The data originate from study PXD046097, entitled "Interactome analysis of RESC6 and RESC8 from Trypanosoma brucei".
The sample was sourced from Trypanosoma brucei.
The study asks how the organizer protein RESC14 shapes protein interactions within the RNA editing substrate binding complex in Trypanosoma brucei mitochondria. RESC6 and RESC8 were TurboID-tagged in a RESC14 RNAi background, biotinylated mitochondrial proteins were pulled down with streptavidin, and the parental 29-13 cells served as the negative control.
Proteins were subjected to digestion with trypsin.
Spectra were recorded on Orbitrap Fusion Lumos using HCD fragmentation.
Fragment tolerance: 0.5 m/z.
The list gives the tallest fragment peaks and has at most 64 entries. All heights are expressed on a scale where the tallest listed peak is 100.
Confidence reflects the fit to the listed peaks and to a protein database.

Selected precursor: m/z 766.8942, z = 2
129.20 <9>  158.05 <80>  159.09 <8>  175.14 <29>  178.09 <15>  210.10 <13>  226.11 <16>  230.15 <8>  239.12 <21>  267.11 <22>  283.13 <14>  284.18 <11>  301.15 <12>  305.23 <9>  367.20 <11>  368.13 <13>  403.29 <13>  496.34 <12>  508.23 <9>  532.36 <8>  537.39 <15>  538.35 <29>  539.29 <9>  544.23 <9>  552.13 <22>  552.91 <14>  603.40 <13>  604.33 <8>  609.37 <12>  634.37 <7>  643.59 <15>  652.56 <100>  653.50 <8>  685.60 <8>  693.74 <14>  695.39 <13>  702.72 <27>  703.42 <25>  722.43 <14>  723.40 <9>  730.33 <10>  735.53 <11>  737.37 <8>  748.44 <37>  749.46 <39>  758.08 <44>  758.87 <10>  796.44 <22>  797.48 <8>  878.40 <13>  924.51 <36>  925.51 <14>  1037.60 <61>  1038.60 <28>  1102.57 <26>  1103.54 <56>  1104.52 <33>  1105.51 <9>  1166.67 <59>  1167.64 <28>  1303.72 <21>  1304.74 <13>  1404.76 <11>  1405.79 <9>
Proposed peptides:
#1 KTHELQTYEVER - secure, 99%
PTMs: none
Matched intensity: 45%
Bond coverage: 10 of 11
Protein match: Dihydrolipoamide dehydrogenase, point mutation (Tb08.10K10.200, Q57YU0)
Organism: Trypanosoma brucei
Measured neutral mass: 1531.774 Da
Order not fixed by the main ion series: V10-E11
Labelled peaks: 175.14 = y1; 230.15 = b2; 367.20 = b3; 403.29 = y3; 496.34 = b4; 532.36 = y4; 609.37 = b5; 652.56 = y10 2+; 695.39 = y5; 737.37 = b6; 758.08 = precursor-H2O 2+; 796.44 = y6; 797.48 = y6 13C; 924.51 = y7; 925.51 = y7 13C; 1037.60 = y8; 1038.60 = y8 13C; 1102.57 = a9; 1166.67 = y9; 1167.64 = y9 13C; 1303.72 = y10; 1304.74 = y10 13C; 1404.76 = y11; 1405.79 = y11 13C